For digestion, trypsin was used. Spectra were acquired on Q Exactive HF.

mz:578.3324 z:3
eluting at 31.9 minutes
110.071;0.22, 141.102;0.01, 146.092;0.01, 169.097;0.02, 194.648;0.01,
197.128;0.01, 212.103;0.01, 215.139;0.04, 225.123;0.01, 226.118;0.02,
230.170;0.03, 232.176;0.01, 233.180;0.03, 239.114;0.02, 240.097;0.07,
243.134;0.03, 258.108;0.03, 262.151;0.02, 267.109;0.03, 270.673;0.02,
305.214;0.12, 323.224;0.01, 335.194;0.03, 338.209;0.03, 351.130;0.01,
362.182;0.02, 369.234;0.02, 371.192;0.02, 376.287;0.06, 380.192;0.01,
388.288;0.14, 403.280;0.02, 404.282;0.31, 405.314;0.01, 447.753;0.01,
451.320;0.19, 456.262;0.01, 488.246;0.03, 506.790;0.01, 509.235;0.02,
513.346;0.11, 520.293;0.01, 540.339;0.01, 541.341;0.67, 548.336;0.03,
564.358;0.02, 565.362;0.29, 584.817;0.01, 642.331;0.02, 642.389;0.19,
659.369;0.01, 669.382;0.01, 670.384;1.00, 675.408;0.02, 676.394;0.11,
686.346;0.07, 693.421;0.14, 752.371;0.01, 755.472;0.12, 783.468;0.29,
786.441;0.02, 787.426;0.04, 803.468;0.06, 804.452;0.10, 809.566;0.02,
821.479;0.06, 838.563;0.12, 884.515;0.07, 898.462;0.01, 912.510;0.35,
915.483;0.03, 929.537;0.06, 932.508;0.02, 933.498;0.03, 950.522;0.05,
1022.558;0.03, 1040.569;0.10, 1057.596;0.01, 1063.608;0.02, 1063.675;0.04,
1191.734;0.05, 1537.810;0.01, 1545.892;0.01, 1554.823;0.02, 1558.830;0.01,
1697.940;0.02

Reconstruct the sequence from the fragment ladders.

The precursor, m/z 578.3324 with charge state 3+, has neutral mass 1731.975 Da.

y series | from C-terminus | start H2O + H+ (19.018):
y1 451.320: +432.302 = K(+304.21)
y2 565.362: +114.042 = N
y3 693.421: +128.059 = Q
y4 821.479: +128.058 = Q
y5 950.522: +129.043 = E
y6 1063.608: +113.086 = L/I
From the last y ion up to MH+: 669.37 = an open gap

The b-ion series, read from the N-terminus, with a start of 1.007 (one proton):
b1 404.282: +403.275 = V with the terminal +304.21
b2 541.341: +137.059 = H
b3 670.384: +129.043 = E
b4 783.468: +113.084 = L/I
b5 912.510: +129.042 = E
b6 1040.569: +128.059 = Q
Difference between MH+ less water and the last b ion: 674.40 = an open gap

We match the spectrum to (+304.21)-VHELEQQNK(+304.21), calculated mass 1731.976 Da. Note that the steps do not separate L from I.

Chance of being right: 99%
Explained peaks: 451.32 [y1] | 565.36 [y2] | 693.42 [y3] | 821.48 [y4] | 950.52 [y5] | 1063.61 [y6] | 404.28 [b1] | 541.34 [b2] | 670.38 [b3] | 783.47 [b4] | 912.51 [b5] | 1040.57 [b6] | 584.82 [b7 2+] | 548.34 [y2-NH3] | 675.41 [y3-H2O] | 676.39 [y3-NH3] | 803.47 [y4-H2O] | 804.45 [y4-NH3] | 932.51 [y5-H2O] | 933.50 [y5-NH3] | 447.75 [b5-H2O 2+] | 1022.56 [b6-H2O] | 376.29 [a1] | 513.35 [a2] | 642.39 [a3] | 755.47 [a4] | 884.52 [a5] | 215.14 [internal EL-CO] | 225.12 [internal EL-H2O] | 239.11 [internal HE-CO] | 240.10 [internal EQ-H2O] | 243.13 [internal EL] | 258.11 [internal EQ] | 267.11 [internal HE] | 362.18 [internal HEL-H2O] | 371.19 [internal LEQ] | 380.19 [internal HEL] | 509.24 [internal HELE] | 110.07 [immonium H] | 305.21 [intact tag]